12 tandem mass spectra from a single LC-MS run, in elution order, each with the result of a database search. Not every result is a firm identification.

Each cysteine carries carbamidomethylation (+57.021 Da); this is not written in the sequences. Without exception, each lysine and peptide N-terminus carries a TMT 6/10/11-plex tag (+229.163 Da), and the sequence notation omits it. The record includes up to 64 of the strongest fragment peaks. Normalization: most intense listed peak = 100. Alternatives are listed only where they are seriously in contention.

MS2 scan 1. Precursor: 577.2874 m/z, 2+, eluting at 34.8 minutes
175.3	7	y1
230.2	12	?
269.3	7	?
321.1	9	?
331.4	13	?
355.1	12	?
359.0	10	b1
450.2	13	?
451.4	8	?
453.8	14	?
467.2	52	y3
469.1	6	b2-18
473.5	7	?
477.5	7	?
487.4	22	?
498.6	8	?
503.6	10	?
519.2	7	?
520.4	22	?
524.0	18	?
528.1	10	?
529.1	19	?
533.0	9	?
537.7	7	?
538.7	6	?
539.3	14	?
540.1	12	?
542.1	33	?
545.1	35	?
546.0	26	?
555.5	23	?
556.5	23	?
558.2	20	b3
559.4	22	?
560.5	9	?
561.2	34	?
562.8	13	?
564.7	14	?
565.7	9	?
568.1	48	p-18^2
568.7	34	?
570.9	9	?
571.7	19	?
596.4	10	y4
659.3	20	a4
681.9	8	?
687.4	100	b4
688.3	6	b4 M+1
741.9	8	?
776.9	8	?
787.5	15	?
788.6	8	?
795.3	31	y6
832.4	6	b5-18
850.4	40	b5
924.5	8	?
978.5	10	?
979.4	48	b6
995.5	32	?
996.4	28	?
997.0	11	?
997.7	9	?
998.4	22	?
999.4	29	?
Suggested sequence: EQAEYER (0.85)
Calculated mass: 1152.5614 Da
Stretches of unproven order: Q2-A3

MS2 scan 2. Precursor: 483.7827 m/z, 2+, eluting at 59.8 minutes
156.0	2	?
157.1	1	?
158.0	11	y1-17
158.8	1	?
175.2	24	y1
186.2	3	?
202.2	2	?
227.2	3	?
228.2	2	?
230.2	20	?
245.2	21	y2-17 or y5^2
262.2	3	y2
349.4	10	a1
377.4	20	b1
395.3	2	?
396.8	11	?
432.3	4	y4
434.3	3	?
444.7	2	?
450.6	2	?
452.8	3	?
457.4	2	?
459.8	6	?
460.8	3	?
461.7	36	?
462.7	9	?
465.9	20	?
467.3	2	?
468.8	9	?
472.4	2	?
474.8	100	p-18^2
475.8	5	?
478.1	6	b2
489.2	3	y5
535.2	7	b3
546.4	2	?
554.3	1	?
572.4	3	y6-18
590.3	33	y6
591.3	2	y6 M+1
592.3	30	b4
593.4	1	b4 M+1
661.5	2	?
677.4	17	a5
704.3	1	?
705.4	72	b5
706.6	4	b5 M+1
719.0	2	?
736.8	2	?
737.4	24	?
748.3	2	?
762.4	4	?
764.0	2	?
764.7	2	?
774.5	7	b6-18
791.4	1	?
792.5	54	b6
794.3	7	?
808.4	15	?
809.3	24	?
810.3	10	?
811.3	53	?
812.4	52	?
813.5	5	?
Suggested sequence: FTGGISR (0.90)
Calculated mass: 965.5497 Da
Stretches of unproven order: none

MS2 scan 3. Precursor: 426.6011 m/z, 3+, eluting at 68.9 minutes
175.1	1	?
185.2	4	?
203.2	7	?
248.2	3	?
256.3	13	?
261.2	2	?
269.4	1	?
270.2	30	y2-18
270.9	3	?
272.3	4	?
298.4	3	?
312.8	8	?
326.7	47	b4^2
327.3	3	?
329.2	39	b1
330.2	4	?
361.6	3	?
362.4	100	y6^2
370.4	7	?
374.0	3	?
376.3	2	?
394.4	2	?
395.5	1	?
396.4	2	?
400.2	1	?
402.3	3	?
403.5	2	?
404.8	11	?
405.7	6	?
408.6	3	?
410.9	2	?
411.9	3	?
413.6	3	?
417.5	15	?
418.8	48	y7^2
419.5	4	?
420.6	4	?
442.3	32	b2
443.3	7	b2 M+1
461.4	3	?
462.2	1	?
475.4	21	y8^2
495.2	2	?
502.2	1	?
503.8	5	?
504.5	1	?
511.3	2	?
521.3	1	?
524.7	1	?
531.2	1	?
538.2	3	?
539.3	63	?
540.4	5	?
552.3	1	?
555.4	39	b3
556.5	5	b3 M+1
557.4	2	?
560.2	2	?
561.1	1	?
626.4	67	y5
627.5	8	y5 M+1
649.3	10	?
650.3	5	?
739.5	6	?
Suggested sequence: VLLPNHSLR (0.75)

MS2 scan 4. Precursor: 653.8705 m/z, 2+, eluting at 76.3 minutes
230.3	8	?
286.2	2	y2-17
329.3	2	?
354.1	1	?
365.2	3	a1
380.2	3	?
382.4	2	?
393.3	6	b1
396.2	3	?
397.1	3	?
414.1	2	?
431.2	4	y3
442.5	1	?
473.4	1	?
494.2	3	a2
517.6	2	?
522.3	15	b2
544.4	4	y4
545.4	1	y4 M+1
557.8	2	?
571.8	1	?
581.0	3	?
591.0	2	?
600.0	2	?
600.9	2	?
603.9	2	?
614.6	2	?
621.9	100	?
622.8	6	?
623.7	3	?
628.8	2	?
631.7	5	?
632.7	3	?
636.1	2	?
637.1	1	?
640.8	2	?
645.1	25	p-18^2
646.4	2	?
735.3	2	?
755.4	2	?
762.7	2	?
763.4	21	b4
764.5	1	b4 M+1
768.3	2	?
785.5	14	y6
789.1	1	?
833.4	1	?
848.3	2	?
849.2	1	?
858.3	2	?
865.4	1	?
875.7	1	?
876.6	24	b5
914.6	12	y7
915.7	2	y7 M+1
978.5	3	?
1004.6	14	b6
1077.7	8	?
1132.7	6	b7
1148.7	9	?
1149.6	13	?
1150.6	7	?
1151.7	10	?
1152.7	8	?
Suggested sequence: YEQLIQQR (0.98)
Calculated mass: 1305.7244 Da
Stretches of unproven order: Q3-L4

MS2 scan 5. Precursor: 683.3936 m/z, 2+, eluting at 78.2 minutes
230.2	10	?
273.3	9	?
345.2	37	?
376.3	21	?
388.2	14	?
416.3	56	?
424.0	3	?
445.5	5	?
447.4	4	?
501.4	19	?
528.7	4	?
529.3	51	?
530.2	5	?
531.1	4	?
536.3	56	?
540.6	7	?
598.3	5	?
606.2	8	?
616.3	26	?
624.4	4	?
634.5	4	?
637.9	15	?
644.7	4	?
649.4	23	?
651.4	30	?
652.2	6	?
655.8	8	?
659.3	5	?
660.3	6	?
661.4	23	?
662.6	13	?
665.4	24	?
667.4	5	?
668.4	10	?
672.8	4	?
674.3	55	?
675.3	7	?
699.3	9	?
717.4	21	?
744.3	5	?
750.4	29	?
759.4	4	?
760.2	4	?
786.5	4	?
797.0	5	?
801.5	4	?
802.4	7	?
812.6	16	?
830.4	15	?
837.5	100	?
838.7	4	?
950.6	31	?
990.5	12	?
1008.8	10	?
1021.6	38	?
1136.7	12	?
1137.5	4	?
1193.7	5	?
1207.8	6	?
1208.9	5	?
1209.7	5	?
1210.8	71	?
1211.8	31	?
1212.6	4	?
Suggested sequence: unassigned

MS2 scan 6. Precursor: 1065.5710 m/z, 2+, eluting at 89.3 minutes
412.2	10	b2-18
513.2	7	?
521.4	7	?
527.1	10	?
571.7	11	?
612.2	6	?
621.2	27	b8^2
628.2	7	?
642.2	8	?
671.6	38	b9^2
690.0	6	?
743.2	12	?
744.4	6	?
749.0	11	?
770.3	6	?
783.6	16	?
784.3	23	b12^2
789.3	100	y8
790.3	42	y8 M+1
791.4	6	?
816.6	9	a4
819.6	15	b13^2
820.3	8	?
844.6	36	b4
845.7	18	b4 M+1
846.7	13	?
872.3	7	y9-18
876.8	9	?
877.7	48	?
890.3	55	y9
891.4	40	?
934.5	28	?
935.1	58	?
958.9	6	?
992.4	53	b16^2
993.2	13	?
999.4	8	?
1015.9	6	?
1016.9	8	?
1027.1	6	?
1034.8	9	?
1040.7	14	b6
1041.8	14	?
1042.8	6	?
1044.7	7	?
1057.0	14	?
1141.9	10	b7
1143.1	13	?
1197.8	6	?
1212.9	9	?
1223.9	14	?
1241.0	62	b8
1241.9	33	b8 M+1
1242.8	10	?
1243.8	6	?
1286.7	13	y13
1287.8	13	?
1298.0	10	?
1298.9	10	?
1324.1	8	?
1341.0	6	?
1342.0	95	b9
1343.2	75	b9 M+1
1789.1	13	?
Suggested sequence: ISGKPVTVTPGAADDDE (0.95)
Calculated mass: 2129.1258 Da
Stretches of unproven order: I1-K4, P5-V6, P10-A12

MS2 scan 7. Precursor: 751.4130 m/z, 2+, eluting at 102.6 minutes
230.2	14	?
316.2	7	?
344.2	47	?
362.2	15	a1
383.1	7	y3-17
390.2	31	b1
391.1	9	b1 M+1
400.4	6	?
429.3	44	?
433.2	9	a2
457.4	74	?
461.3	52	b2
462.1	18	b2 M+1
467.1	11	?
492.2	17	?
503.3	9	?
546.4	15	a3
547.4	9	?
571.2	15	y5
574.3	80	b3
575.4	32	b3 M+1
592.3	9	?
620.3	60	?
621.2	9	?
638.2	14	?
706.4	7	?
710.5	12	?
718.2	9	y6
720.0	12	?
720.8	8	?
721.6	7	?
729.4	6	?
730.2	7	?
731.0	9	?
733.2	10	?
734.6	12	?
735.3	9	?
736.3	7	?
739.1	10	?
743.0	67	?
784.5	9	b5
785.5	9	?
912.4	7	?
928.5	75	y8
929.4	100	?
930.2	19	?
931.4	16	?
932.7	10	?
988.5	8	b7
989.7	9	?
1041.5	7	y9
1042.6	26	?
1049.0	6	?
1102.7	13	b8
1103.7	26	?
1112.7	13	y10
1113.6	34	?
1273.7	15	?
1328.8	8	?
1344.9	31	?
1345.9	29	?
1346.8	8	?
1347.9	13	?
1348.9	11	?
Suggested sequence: CALPLFGNPQR (0.90)
Calculated mass: 1500.8074 Da
Stretches of unproven order: P4-L5, P9-R11

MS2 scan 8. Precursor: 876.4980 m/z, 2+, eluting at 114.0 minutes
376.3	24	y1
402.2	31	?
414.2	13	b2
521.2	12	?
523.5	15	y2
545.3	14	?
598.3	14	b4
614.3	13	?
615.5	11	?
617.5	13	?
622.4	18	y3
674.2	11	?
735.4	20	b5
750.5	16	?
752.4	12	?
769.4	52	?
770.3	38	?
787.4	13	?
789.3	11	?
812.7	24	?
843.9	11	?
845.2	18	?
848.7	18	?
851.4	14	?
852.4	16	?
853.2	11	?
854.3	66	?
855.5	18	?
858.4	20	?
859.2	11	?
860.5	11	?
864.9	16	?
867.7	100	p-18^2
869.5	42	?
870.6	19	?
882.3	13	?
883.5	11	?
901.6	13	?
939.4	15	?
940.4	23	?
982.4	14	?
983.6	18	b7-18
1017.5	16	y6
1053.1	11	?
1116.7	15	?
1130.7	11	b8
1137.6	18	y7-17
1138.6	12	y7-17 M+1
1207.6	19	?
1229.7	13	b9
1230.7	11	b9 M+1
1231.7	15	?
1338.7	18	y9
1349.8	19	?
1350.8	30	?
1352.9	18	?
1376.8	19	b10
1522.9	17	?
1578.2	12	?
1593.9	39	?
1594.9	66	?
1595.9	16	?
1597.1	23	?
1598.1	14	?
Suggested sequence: LAALHHEEVM[Oxidation]K (0.50)

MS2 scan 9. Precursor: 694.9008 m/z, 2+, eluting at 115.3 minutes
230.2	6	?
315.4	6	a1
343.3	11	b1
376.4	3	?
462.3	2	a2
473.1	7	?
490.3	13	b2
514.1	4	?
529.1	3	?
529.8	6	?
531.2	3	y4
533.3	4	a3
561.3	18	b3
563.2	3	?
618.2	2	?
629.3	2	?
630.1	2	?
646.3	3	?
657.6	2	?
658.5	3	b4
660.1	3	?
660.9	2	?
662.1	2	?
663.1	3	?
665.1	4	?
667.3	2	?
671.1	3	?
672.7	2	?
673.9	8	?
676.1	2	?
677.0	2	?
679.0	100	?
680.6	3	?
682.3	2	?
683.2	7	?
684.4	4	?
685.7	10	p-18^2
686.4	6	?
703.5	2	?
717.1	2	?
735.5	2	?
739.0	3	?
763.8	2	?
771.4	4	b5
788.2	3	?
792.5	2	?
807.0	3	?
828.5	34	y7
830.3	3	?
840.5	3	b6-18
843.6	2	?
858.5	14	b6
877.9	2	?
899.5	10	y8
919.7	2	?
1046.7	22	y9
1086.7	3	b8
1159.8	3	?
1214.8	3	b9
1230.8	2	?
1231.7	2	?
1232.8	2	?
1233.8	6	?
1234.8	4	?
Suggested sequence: LFAPLSPMQR (0.98)
Calculated mass: 1387.7849 Da
Stretches of unproven order: P7-M8

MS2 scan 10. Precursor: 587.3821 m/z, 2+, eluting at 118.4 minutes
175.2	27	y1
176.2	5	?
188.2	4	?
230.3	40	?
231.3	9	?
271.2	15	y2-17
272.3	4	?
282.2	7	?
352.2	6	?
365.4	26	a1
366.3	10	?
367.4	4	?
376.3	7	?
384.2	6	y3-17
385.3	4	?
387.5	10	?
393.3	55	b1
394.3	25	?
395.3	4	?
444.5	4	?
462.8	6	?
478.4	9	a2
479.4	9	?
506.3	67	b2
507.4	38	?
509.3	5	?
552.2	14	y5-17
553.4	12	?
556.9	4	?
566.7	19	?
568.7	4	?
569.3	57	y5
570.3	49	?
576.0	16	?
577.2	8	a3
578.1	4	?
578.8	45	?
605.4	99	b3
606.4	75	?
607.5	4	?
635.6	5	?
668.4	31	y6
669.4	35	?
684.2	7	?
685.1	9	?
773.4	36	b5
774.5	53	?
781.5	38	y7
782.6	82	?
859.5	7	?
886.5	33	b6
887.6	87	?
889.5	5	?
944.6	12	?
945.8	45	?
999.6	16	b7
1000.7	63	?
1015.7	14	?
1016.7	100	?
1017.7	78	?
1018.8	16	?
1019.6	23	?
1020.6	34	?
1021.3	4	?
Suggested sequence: YLVPALLR (0.95)
Calculated mass: 1172.7484 Da
Stretches of unproven order: P4-A5

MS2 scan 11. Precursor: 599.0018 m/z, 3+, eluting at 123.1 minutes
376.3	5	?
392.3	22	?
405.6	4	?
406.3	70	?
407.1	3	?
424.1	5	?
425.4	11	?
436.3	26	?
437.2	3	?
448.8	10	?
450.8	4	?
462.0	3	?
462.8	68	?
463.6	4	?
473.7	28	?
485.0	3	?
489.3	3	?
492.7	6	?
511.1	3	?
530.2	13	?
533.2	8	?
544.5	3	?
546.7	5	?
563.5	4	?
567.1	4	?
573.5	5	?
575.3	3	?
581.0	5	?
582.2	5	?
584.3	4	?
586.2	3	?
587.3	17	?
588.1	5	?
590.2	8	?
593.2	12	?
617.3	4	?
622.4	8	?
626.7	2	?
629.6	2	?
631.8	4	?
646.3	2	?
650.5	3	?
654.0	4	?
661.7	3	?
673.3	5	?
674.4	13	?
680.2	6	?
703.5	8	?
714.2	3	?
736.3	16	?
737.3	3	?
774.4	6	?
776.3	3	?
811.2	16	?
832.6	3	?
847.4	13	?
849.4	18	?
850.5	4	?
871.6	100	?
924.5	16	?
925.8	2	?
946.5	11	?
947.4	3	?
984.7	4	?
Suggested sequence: unknown

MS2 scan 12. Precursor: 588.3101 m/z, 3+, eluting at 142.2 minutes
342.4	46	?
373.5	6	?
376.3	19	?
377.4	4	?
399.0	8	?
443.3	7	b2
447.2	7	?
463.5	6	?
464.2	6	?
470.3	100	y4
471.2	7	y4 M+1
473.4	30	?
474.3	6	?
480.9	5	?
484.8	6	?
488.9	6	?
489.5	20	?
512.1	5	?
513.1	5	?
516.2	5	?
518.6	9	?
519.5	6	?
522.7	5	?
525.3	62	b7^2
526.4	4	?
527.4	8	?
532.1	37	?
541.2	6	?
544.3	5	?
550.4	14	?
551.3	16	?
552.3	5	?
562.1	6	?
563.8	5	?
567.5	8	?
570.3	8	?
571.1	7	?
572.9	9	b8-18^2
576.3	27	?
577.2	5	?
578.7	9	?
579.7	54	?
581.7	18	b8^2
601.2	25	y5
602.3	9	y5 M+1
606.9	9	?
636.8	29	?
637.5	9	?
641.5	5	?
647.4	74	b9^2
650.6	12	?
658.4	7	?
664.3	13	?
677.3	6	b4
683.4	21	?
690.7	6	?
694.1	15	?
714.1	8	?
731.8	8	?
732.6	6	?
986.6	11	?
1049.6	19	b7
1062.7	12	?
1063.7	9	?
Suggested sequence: NVSFWDALMPPTR (0.90)
Calculated mass: 1761.9075 Da
Stretches of unproven order: N1-V2, S3-F4, W5-A7, P10-R13

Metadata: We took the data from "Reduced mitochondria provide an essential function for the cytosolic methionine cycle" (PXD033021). Origin (species): Paratrimastix pyriformis. Sample details: material: cells; tmt channels: differential centrifugation subcellular fractions (LOPIT). Protein cleavage by trypsin. Instrument: Orbitrap Fusion; fragmentation: CID. MS2 resolution: low (0.5 m/z tolerance).